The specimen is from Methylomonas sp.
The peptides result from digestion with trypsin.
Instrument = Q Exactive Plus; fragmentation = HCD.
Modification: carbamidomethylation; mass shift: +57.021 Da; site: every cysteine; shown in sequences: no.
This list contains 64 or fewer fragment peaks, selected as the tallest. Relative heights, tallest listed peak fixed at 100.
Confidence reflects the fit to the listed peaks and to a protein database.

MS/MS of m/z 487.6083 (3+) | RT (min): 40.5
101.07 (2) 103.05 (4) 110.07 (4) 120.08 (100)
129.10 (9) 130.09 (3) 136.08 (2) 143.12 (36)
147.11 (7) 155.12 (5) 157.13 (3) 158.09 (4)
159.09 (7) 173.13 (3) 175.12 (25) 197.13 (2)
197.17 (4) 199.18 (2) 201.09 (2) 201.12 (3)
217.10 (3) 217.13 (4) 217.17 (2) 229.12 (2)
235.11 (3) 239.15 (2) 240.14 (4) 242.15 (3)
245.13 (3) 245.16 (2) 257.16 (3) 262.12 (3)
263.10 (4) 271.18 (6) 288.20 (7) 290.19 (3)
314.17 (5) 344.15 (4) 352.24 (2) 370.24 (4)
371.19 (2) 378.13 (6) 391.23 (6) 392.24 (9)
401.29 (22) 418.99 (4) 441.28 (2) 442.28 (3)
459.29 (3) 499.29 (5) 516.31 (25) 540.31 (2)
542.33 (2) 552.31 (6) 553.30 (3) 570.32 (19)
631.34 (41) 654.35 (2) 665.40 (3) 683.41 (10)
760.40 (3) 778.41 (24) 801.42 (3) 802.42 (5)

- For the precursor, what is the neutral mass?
  M = (m/z − 1.00728) × 3 = 1459.803 Da.

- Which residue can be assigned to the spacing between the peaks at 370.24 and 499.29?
  They sit 129.05 apart, and that matches glutamate (E) (residue mass 129.04).

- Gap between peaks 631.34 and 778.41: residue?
  The peaks are 147.07 apart, matching phenylalanine (F) with residue mass 147.07.

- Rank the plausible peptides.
  KQLEALFDDLLR
Assignment confidence: 99%

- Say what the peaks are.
    175.12 y1
  288.20 y2
  401.29 y3
  516.31 y4
  631.34 y5
  778.41 y6
  257.16 b2
  370.24 b3
  499.29 b4
  570.32 b5
  683.41 b6
  158.09 y1-NH3
  271.18 y2-NH3
  760.40 y6-H2O
  239.15 b2-H2O
  240.14 b2-NH3
  120.08 b2-H2O++
  352.24 b3-H2O
  552.31 b5-H2O
  553.30 b5-NH3
  665.40 b6-H2O
  542.33 a5
  201.09 int(EA)
  201.12 int(DL-CO)
  229.12 int(DL)
  242.15 int(QL)
  314.17 int(LEA)
  344.15 int(DDL)
  371.19 int(QLE)
  378.13 int(FDD)
  101.07 imm. Q

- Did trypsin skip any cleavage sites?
  1; cleavage was missed after K1.

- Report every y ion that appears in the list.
  y1, y2, y3, y4, y5 and y6.

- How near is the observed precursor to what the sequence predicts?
  Calculation gives m/z 487.6084, hence an error of -0.3 ppm.

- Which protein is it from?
  Uncharacterized protein (A1356_06790, A0AA91DEN9, Methylomonas koyamae), residues 12 to 23 (not unique: other genes encoding it, 1).